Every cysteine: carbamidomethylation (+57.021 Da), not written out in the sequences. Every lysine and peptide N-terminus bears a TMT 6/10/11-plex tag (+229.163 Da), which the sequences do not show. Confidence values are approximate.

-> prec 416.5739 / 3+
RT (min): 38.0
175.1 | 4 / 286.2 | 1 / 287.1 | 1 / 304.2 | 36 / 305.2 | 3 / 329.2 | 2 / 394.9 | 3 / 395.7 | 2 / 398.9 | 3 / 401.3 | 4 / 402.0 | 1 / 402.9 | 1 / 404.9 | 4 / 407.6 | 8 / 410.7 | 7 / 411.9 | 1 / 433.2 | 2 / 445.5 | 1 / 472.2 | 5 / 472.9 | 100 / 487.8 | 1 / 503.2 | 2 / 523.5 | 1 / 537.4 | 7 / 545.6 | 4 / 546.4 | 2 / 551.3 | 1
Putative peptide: no peptide assigned

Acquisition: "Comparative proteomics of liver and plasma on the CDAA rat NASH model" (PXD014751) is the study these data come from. Sampled organism(s): Rattus norvegicus. Recorded for this sample: strain: Han Wistar (RjHan:WI); time: 12 weeks on diet; diet: CDAA and CSAA animals mixed in one TMT plex. enzyme=trypsin. Instrument = Orbitrap Fusion Lumos; fragmentation = CID. Fragment tolerance: 0.5 m/z.